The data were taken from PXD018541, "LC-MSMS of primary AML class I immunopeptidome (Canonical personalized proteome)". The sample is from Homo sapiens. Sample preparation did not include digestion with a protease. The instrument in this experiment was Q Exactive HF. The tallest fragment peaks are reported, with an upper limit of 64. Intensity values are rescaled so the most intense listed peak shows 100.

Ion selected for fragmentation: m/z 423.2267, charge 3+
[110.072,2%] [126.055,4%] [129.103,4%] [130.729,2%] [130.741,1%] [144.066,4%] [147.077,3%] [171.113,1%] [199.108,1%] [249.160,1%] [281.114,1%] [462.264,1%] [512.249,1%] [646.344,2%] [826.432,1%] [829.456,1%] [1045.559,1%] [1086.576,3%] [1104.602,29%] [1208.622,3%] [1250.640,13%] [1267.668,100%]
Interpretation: RRWEKSSRY
Estimated probability: 0.90
Modifications: none | Molecular formula: C55H86N20O15 | Mass error: +0.1 ppm | Matched intensity: 58% | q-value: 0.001 | Protein: Pre-mRNA-splicing factor CWC22 homolog (CWC22, Q9HCG8) | Organism: Homo sapiens | Neutral mass: 1266.658 Da
Peak annotations:
512.25,y4
1086.58,b8
826.43,b6-NH3
1267.67,parent